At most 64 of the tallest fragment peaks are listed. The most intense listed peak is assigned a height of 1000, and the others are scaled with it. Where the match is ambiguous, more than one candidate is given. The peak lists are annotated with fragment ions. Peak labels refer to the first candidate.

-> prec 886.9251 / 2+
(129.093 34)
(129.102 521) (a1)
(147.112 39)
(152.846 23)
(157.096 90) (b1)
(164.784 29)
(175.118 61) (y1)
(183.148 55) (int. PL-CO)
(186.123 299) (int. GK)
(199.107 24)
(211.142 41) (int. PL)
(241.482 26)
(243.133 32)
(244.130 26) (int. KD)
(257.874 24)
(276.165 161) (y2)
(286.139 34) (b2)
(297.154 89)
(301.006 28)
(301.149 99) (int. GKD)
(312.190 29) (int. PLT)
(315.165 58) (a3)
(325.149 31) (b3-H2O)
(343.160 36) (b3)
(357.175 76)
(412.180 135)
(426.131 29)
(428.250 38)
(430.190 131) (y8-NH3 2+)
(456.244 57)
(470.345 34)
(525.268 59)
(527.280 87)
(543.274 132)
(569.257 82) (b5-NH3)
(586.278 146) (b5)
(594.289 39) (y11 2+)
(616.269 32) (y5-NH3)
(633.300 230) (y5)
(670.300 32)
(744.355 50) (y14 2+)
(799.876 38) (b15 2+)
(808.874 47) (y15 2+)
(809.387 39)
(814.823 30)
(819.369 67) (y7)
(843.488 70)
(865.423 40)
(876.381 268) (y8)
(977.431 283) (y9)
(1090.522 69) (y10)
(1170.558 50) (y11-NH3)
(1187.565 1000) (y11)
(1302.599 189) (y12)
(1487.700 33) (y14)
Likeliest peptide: (+43.01)-IEGKDPLTGGEPMETR
P(correct): 90%
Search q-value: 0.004 | Precursor neutral mass: 1771.836 Da | Order not shown by the fragments: G10-E11, P12-E14

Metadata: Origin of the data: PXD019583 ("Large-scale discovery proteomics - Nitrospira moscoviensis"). Biological source: Nitrospira moscoviensis. Experimental condition: run type: fraction series; strain: M-1; genome: NZ_CP011801.1; material: cells; medium: NOB mineral salts medium with nitrite; setting: membrane bioreactor, steady state; extract: soluble protein fraction, high pH reversed-phase fractionated; fraction: high pH fraction 2. The sample was digested using trypsin. The data come from Q Exactive.